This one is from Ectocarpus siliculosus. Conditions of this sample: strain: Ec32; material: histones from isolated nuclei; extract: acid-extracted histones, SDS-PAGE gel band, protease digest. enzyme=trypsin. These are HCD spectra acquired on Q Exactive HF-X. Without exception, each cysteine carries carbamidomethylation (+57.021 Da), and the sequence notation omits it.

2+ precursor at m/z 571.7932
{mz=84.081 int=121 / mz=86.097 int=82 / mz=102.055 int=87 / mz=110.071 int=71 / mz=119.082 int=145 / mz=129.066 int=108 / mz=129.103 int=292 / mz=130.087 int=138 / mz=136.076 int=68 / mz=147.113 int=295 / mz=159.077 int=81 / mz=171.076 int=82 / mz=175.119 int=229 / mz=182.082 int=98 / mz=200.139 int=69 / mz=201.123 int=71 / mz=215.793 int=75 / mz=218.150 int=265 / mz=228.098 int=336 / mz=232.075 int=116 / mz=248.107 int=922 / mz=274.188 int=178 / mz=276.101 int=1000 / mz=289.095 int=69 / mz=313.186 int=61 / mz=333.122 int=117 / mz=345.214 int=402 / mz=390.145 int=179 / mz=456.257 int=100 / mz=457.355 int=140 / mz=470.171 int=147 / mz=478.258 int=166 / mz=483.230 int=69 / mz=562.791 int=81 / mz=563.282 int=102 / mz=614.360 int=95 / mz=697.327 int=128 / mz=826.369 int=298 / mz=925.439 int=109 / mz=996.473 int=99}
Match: RNPDVDEVAK
Posterior probability: 99%
Modified residues: none
Monoisotopic mass: 1141.5728 Da
Intensity explained: 31%
Cleavages seen: 5 of 9
Source protein: Myosin I, high molecular weight-Acanthamoeba sp (Esi_0290_0026, D7FVH2)
Protein's organism: Ectocarpus siliculosus
Residues whose order the peaks leave open: R1-D4, V5-D6
What each peak is: imm. K-17 = 84.081; imm. E = 102.055; y_1-18 = 129.103; y_1-17 = 130.087; y_1 = 147.113; y_2-18 = 200.139; y_2-17 = 201.123; y_2 = 218.150; b_4 = 483.230; precursor-18^2 = 562.791; precursor-17^2 = 563.282; b_6 = 697.327; b_7 = 826.369; b_8 = 925.439; b_9 = 996.473